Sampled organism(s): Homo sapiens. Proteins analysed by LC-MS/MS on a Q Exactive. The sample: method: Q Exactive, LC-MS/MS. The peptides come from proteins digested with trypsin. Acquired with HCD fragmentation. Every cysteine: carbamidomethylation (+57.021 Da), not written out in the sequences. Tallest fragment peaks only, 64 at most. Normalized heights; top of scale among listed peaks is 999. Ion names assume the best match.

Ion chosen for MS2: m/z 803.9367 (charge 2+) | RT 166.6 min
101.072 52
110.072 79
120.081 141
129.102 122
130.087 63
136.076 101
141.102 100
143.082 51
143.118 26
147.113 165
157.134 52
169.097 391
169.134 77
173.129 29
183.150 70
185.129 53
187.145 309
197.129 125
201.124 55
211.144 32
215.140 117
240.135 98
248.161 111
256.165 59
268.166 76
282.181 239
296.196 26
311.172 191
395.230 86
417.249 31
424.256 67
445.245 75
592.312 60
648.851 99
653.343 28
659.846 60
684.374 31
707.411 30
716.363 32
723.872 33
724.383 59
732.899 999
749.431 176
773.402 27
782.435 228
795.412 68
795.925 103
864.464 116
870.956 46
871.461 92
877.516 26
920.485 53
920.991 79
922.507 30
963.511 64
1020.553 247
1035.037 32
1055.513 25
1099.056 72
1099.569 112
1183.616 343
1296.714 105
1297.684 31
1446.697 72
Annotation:
147.113	y1+
248.161	y2+
749.431	y6+
864.464	y7+
1020.553	y9+
1183.616	y10+
592.312	y10++
648.851	y11++
684.374	y12++
732.899	y13++
143.082	b1+
240.135	b2+
311.172	b3+
424.256	b4+
129.102	y1-H2O+
130.087	y1-NH3+
724.383	y13-NH3++
141.102	PA-CO internal
157.134	AI-CO internal
169.097	PA internal
185.129	AI internal
187.145	LT-CO internal
197.129	LT-H2O internal
215.140	LT internal
282.181	PAI internal
445.245	PAIY internal
136.076	immonium Y
Possible sequences:
- [Carbamyl]-VPAIYGVDTRMLTK, probability 99%
Modified residues: carbamylation on the N-terminus; Molecular formula: C71H119N19O21S; Theoretical neutral mass: 1605.8549 Da; Matched intensity: 67%; Bonds covered: 9 of 13